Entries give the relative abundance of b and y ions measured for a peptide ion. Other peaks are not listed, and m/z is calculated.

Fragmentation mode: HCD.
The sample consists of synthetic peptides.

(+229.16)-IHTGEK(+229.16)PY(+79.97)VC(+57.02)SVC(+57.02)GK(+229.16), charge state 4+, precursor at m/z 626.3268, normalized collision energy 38
217.152 2 y2^2
240.660 2 b2^2
297.168 15 y3^2
319.695 2 b4^2
343.254 9 b1
375.566 9 b6^3
376.276 30 y1
384.216 5 b5^2
407.917 3 b7^3
433.297 51 y2
480.313 10 b2
488.927 26 b8^3
521.949 20 b9^3
562.845 78 b6^2
575.293 6 b10^3
593.328 100 y3
611.371 3 b7^2
689.809 2 y9^2
692.396 12 y4
732.886 11 b8^2
767.425 5 b5
779.428 6 y5
782.420 21 b9^2
862.436 4 b10^2
905.952 3 b11^2
939.459 3 y6

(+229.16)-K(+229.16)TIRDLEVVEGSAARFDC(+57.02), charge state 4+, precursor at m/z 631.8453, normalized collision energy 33
179.048 34 y1
294.075 8 y2
294.218 3 b1^2
358.234 13 b5^3
370.163 3 y6^2
395.929 2 b6^3
413.679 2 y7^2
438.943 56 b7^3
442.190 3 y8^2
471.966 61 b8^3
504.989 83 b9^3
536.848 9 b5^2
548.003 100 b10^3
567.010 40 b11^3
593.390 3 b6^2
596.021 16 b12^3
597.245 9 y4
619.700 3 b13^3
643.379 3 b14^3
657.911 86 b7^2
668.282 31 y5
670.301 2 y12^2
695.412 4 b15^3
707.445 91 b8^2
739.319 27 y6
756.979 37 b9^2
782.778 7 b17^3
821.501 19 b10^2
826.351 20 y7
850.011 11 b11^2
883.373 65 y8
893.527 4 b12^2
1012.415 44 y9
1111.484 8 y10

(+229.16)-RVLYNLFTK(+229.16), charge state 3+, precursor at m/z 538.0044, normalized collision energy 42
193.639 16 b1^2
243.174 5 b2^2
299.716 7 b3^2
369.242 8 y4^2
376.276 51 y1
381.247 13 b4^2
386.271 9 b1
438.269 75 b5^2
477.323 100 y2
485.340 3 b2
494.811 18 b6^2
568.345 7 b7^2
598.424 8 b3
618.869 1 b8^2
624.392 57 y3
737.476 11 y4
761.487 8 b4
851.519 5 y5
875.530 31 b5
988.614 7 b6
1014.582 2 y6
1135.682 2 b7

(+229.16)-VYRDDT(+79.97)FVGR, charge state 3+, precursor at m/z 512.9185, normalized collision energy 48
175.119 100 y1
232.140 40 y2
324.705 10 b3^2
329.239 65 b1
331.209 39 y3
382.219 23 b4^2
439.732 45 b5^2
478.277 32 y4
492.302 31 b2

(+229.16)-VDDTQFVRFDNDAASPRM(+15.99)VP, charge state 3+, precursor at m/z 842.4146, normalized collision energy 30
444.266 18 b2
559.292 45 b3
595.822 9 b8^2
726.870 73 b10^2
788.399 9 b5
841.405 100 b12^2
844.435 27 y8
912.442 9 b14^2
955.958 18 b15^2
983.976 18 y17^2
1073.504 18 y10

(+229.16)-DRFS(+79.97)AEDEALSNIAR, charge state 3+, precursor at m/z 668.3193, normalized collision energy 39
175.119 100 y1
246.156 11 y2
251.153 57 b2^2
324.687 9 b3^2
345.197 24 b1
359.240 7 y3
473.283 8 y4
501.298 5 b2
560.315 53 y5
565.740 11 b7^2
665.779 6 b9^2
744.436 36 y7
873.479 41 y8
988.506 17 y9
1188.585 7 y11

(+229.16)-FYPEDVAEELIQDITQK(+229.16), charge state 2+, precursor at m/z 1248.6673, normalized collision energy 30
376.276 39 y1
377.239 40 b1
504.334 19 y2
540.302 100 b2
605.382 43 y3
718.466 56 y4
766.397 12 b4
833.493 24 y5
881.424 90 b5
961.552 36 y6
980.493 21 b6
1051.530 10 b7
1074.636 25 y7
1180.572 18 b8
1187.720 14 y8
1309.615 25 b9
1316.762 19 y9
1422.699 16 b10
1445.805 11 y10
1516.842 27 y11
1535.783 23 b11
1615.910 49 y12
1730.937 13 y13
1778.869 20 b13
1957.033 39 y15

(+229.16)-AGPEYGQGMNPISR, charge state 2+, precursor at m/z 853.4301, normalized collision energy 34
175.119 45 y1
262.151 18 y2
301.207 100 b1
358.229 64 b2
472.288 36 y4
584.324 55 b4
586.331 9 y5
747.387 36 b5
774.393 9 y7
804.409 18 b6
902.451 18 y8
932.468 18 b7
959.473 36 y9
989.489 36 b8
1120.529 18 b9
1122.536 36 y10
1234.572 55 b10
1348.631 27 y12
1405.653 45 y13
1531.741 18 b13

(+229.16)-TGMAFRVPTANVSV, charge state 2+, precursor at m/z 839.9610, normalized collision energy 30
205.118 15 y2
331.218 22 b1
388.239 9 b2
496.781 6 b7^2
519.280 11 b3
590.314 21 y6
595.831 9 b9^2
631.350 7 b10^2
687.367 15 y7
688.371 100 b11^2
737.906 85 b12^2
781.422 69 b13^2
786.436 6 y8
893.486 9 b6
942.537 4 y9
992.555 10 b7
1089.605 7 y10
1160.642 6 y11
1348.704 14 y13
1375.735 9 b11

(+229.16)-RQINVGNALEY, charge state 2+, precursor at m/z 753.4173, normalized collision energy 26
182.081 2 y1
311.124 2 y2
386.271 2 b1
420.766 2 b5^2
424.208 2 y3
449.277 2 b6^2
506.298 14 b7^2
514.330 1 b2
541.817 43 b8^2
598.359 47 b9^2
627.414 3 b3
662.880 100 b10^2
741.457 4 b4
765.378 1 y7
840.525 6 b5
897.547 2 b6
1011.590 5 b7
1082.627 9 b8
1195.711 9 b9
1324.753 2 b10

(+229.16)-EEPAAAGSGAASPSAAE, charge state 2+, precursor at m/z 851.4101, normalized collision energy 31
148.060 8 y1
219.098 7 y2
290.135 6 y3
359.213 4 b1
377.167 4 y4
474.219 100 y5
488.255 20 b2
561.251 23 y6
585.308 1 b3
632.289 2 y7
656.345 12 b4
727.382 22 b5
760.347 1 y9
798.419 23 b6
855.441 8 b7
904.401 1 y11
942.473 8 b8
999.494 7 b9
1070.532 21 b10
1141.569 31 b11
1228.601 40 b12

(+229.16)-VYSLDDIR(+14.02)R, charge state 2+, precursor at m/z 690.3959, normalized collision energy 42
175.119 100 y1
329.239 81 b1
458.320 25 y3
492.302 40 b2
573.347 12 y4
579.334 35 b3
603.340 12 b8^2
692.418 11 b4
807.445 32 b5
922.472 86 b6
1035.556 7 b7
1051.553 5 y8
1205.673 8 b8

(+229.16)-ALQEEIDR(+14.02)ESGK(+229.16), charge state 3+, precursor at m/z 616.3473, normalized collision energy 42
301.207 78 b1
325.190 2 y4^2
376.276 17 y1
410.248 100 y5^2
414.291 58 b2
433.297 43 y2
467.761 4 y6^2
520.329 76 y3
524.303 22 y7^2
542.350 50 b3
588.825 12 y8^2
599.835 5 b8^2
649.372 52 y4
653.346 8 y9^2
664.356 10 b9^2
671.393 51 b4
707.872 2 b10^2
717.375 11 y10^2
736.383 2 b11^2
773.917 20 y11^2
800.435 58 b5
819.489 3 y5
913.519 10 b6
1028.546 28 b7
1305.685 2 y9